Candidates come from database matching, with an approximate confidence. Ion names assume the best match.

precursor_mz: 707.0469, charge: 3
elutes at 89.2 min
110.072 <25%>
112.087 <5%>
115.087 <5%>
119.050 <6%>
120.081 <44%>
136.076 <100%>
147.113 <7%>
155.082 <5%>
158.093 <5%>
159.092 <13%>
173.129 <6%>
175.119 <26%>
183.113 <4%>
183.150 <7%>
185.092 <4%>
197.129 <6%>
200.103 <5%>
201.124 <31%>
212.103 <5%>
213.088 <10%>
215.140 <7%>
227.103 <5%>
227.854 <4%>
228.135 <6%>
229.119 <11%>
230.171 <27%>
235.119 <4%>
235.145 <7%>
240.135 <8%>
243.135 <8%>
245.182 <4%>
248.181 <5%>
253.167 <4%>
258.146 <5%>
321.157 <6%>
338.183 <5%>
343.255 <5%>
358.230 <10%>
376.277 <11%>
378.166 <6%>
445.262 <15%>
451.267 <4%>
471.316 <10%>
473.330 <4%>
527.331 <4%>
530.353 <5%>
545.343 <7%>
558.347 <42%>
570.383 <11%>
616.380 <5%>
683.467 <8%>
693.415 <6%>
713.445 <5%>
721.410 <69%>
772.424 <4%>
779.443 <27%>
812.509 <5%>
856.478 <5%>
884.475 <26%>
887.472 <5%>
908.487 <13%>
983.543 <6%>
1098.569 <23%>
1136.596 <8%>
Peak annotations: {"Imm-R-NH3": 112.087, "Imm-Y": 136.076, "internal SL-CO": 173.129, "internal SL-H2O": 183.113, "internal SL": 201.124, "internal LE-CO": 215.140, "internal DL": 229.119, "intact tag": 230.171, "internal GSL-H2O": 240.135, "internal LE": 243.135, "internal GSL": 258.146, "y2-NH3": 321.157, "y2": 338.183, "b1": 358.230, "internal YVD": 378.166, "b2": 445.262, "y3": 451.267, "a3": 530.353, "b3": 558.347, "a4": 693.415, "b4": 721.410, "y7": 779.443, "a5": 856.478, "b5": 884.475, "y8": 908.487, "b6": 983.543, "b7": 1098.569, "y10": 1136.596}
Interpretation: [TMT6plex]-QSLYYVDLEAGSLLRY - 99%
Calculated monoisotopic mass: 2118.1200 Da
Matched intensity: 62%
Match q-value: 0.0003
Cleavage: one end was not made by the enzyme
Order not fixed by the main ion series: A10-L13, R15-Y16

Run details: Sample origin: Drosophila melanogaster. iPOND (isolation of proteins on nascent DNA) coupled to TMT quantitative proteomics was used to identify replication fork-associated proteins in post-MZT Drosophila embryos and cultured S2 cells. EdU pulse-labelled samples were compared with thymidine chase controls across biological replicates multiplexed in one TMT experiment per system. Conditions of this sample: extract: iPOND streptavidin pull-down of EdU-labelled nascent chromatin; multiplexed conditions: EdU pulse and thymidine chase replicates. enzyme=trypsin. Peptide fragmentation: HCD.